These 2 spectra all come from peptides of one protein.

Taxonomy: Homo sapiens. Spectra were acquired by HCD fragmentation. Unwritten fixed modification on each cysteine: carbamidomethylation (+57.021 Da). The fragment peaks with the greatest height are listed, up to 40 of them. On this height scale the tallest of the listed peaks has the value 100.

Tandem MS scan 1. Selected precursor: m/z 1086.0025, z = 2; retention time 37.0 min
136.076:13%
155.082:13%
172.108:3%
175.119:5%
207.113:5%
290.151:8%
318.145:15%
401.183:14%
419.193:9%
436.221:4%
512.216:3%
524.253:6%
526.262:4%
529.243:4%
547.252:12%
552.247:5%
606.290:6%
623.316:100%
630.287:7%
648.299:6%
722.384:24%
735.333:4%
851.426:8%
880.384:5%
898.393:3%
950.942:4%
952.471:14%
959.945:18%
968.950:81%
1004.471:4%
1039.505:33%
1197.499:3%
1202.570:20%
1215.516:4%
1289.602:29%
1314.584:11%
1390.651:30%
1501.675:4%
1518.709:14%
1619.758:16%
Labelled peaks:
175.119: y1+ +R
526.262: y4+ +STY
623.316: y5+ +P
722.384: y6+ +V
851.426: y7+ +E
952.471: y8+ +T
1039.505: y9+ +S
1202.570: y10+ +Y
1289.602: y11+ +S
1390.651: y12+ +T
1518.709: y13+ +Q
1619.758: y14+ +T
968.950: y17++ +PGY
1004.471: y18++ +A
552.247: b5+
606.290: y5-NH3+
1501.675: y13-NH3+
959.945: y17-H2O++
207.113: a2+
524.253: a5+
155.082: int(PG)
318.145: int(PGY)
419.193: int(PGYT)
547.252: int(PGYTQ)
648.299: int(PGYTQT)
136.076: imm. Y
Suggested sequence: YAPGYTQTSYSTEVPSTYR - 0.99

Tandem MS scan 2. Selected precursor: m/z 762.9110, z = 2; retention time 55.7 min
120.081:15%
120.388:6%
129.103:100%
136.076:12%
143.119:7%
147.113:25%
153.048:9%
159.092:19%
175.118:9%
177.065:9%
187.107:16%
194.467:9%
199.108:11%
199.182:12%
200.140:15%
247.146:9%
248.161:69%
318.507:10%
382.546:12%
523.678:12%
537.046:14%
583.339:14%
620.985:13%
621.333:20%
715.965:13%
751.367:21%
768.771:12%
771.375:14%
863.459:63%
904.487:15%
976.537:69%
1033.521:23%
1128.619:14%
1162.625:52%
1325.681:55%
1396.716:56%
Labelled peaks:
147.113: y1+ +K
248.161: y2+ +T
621.333: y5+ +EML
863.459: y7+ +LE
976.537: y8+ +L
1162.625: y9+ +W
1325.681: y10+ +Y
1396.716: y11+ +A
200.140: b2+ +KA
904.487: b7+
1033.521: b8+ +E
129.103: y1-H2O+
136.076: imm. Y
159.092: imm. W
Suggested sequence: KAYWLLEEMLTK - 0.99

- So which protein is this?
  BAG family molecular chaperone regulator 4 (BAG4, O95429).

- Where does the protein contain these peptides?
  YAPGYTQTSYSTEVPSTYR (156-174), KAYWLLEEMLTK (407-418).

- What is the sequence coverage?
  The peptides include 31 of the 457 residues of the protein (7%).